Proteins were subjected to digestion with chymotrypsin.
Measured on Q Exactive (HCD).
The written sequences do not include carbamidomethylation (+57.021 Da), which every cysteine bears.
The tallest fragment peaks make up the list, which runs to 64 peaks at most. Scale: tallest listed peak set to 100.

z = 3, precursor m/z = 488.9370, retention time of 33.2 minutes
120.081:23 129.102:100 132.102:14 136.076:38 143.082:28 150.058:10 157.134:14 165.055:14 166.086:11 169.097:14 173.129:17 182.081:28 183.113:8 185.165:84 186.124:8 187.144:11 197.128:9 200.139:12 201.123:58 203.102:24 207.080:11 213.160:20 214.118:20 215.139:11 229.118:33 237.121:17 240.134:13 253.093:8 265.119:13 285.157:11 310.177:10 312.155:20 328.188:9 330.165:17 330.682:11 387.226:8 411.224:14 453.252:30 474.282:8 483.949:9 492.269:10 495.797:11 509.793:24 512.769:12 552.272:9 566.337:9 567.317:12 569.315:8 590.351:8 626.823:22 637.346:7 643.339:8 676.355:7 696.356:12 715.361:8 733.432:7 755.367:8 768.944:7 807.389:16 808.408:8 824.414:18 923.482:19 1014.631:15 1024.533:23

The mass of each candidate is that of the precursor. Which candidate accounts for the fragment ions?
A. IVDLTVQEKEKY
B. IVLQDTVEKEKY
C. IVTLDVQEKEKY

A, peptide IVDLTVQEKEKY. The number of matched b and y ions is 13 for A, 7 for B and 9 for C.

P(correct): 0.99
Assignments: y_1+ = 182.08; y_2+ = 310.18; y_4+ = 567.32; y_5+ = 696.36; y_6+ = 824.41; y_7+ = 923.48; y_8+ = 1024.53; y_8++ = 512.77; y_9++ = 569.32; y_10++ = 626.82; y_11++ = 676.36; b_2+ = 213.16; b_3+ = 328.19; y_6-NH3+ = 807.39; a_2+ = 185.17; internal-DLT-H2O = 312.16; internal-DLT = 330.17; immonium Y = 136.08